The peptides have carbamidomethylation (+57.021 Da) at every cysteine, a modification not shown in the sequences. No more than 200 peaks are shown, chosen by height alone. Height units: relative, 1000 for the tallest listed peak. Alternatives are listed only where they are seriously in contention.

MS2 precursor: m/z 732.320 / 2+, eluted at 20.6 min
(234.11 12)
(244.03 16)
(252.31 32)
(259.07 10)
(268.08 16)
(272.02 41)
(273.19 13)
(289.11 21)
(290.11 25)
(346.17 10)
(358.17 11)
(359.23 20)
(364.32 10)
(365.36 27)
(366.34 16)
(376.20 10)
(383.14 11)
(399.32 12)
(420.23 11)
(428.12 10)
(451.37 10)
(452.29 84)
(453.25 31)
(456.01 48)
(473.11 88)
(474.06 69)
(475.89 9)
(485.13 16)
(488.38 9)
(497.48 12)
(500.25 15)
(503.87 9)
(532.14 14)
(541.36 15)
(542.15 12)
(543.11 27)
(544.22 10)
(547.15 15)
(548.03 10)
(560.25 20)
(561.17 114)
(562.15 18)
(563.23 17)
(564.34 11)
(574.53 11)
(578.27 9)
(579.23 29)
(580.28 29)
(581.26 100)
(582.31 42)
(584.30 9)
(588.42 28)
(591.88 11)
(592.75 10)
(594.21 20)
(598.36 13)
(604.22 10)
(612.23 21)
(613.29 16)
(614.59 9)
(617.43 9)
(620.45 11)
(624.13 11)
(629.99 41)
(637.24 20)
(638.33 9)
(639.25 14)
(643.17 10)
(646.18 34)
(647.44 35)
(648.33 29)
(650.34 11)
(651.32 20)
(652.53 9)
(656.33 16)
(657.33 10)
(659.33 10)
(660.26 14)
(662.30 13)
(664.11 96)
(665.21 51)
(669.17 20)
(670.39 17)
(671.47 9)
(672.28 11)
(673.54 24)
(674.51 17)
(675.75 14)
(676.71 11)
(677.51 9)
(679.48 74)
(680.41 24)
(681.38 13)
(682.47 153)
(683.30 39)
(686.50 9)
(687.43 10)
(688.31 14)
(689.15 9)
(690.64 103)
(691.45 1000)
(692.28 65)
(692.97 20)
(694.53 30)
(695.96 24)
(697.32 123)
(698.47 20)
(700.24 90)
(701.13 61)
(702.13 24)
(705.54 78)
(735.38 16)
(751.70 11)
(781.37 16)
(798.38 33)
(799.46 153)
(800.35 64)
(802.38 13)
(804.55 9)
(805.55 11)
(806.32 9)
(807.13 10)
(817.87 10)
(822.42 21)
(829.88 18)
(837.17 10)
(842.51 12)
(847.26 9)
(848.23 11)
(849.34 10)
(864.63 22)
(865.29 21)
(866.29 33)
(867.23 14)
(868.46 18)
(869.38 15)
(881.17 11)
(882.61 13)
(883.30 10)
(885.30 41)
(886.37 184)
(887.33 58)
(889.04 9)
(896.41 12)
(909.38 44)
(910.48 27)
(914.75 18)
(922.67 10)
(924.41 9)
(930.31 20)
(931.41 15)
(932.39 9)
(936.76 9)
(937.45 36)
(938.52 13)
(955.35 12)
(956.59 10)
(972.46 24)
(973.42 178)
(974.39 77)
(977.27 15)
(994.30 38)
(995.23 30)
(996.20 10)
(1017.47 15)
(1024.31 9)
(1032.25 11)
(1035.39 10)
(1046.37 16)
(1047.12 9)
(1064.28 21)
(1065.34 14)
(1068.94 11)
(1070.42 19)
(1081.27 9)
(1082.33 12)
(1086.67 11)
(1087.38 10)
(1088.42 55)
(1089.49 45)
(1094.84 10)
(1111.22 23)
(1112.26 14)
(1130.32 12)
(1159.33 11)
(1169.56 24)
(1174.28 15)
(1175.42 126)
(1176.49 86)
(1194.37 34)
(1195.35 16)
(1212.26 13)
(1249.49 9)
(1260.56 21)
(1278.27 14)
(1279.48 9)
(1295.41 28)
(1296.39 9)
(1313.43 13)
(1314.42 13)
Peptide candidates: {"QCSDSSAM(+15.99)ESLTK(+4.03)": "high, 99%"}
Molecular formula: C55H90[2H]4N16O26S2
Calculated monoisotopic mass: 1462.6218 Da
From protein: Stalled ribosome sensor GCN1 (GCN1, Q92616)
Position in protein: 328-340
Species: Homo sapiens
Measured neutral mass: 1462.625 Da
Residues the ladder does not order: Q1-C2, A7-M8, S10-K13
Labelled peaks: b2-NH3+ (272.02), b2+ (289.11), y4+ (452.29), y4+ isotope (453.25), b4-H2O+ (473.11), b5-H2O+ (560.25), b5-NH3+ (561.17), b5-NH3+ isotope (562.15), y5+ (581.26), y5+ isotope (582.31), y7+ (799.46), y7+ isotope (800.35), b8-H2O+ (865.29), b8-NH3+ (866.29), b8-NH3+ isotope (867.23), y8+ (886.37), y8+ isotope (887.33), y9+ (973.42), y9+ isotope (974.39), b9-H2O+ (994.30), y10+ (1088.42), y10+ isotope (1089.49), y11+ (1175.42), y11+ isotope (1176.49), b11-H2O+ (1194.37), b12-H2O+ (1295.41)

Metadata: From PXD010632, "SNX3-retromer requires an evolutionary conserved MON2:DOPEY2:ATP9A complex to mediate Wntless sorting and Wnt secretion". Origin (species): Homo sapiens. Sample details: strain: RPE-1; material: cell lysate; extract: GFP nanotrap immunoprecipitation; silac channels: GFP (light), GFP-SNX3 (medium), GFP-SNX12 (heavy). Enzymatic digestion was performed using trypsin. For these measurements the instrument was LTQ Orbitrap Velos and fragmentation was done by CID. Fragment masses are of low resolution, good to about 0.5 m/z.